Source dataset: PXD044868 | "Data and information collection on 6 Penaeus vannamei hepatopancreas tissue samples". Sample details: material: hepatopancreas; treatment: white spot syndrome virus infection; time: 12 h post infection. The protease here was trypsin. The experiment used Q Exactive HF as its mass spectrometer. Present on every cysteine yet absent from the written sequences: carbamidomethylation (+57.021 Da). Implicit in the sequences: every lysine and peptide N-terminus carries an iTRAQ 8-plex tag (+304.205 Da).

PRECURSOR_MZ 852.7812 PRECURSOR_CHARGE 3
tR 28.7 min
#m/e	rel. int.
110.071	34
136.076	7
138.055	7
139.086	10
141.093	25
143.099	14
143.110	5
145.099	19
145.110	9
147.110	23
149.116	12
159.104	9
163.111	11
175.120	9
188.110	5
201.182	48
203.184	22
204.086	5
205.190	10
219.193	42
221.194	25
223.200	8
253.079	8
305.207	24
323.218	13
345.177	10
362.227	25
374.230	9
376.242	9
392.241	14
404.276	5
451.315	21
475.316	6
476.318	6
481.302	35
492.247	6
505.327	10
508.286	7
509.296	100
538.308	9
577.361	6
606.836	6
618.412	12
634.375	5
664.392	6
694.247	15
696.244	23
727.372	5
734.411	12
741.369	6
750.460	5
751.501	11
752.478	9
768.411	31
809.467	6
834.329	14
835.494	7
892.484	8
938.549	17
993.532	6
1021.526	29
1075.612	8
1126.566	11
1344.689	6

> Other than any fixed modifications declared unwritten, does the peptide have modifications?
Negative.

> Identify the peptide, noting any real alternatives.
SLLCNEPPEHHGETLSK, probability 0.99

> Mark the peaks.
y1 at 451.315, y4 at 752.478, y6 at 938.549, y7 at 1075.612, y7²⁺ at 538.308, y8²⁺ at 606.836, y11²⁺ at 768.411, b1 at 392.241, b2 at 505.327, b3 at 618.412, b5 at 892.484, b6 at 1021.526, b9 at 1344.689, b10²⁺ at 741.369, a6 at 993.532, H immonium at 110.071

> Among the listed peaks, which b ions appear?
b1, b2, b3, b5, b6, b9 and b10.

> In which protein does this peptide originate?
LRRCT domain-containing protein (C7M84_008875, A0A423T8D0), residues 370 to 386.

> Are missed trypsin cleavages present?
Zero.

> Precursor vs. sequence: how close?
The expected m/z is 852.7827, making the error -1.8 ppm.